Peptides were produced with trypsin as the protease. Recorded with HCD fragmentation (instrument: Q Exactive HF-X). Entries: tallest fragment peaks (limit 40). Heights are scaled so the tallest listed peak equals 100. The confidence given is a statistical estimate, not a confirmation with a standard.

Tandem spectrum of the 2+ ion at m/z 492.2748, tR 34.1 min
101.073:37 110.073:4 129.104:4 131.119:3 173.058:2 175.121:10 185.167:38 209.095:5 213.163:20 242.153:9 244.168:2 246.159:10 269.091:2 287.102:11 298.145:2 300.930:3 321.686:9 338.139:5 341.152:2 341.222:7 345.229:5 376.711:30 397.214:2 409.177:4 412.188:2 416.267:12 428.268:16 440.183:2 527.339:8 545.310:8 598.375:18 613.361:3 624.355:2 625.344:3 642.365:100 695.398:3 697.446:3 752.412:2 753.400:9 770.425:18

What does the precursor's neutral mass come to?
982.535 Da; that is (m/z − 1.00728) times 2.

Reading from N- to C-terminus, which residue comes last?
It is arginine (R).

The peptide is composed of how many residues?
It contains 10 residues.

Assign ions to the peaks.
m/z 598.375: y(6)+
m/z 428.268: y(4)+
m/z 287.102: b(3)+
m/z 175.121: y(1)+
m/z 527.339: y(5)+
m/z 697.446: y(7)+
m/z 440.183: b(5)-NH3+
m/z 269.091: b(3)-H2O+
m/z 173.058: b(2)+

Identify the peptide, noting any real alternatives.
* DGNVAVPVGR (prob. 0.99)

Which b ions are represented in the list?
b2 and b3.

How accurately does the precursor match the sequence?
m/z (calc) = 492.2671; error = +15.7 ppm.

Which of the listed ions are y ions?
y1, y4, y5, y6 and y7.

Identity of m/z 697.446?
m/z 697.446: y(7)+, the last 7 residues (VAVPVGR), charge 1+.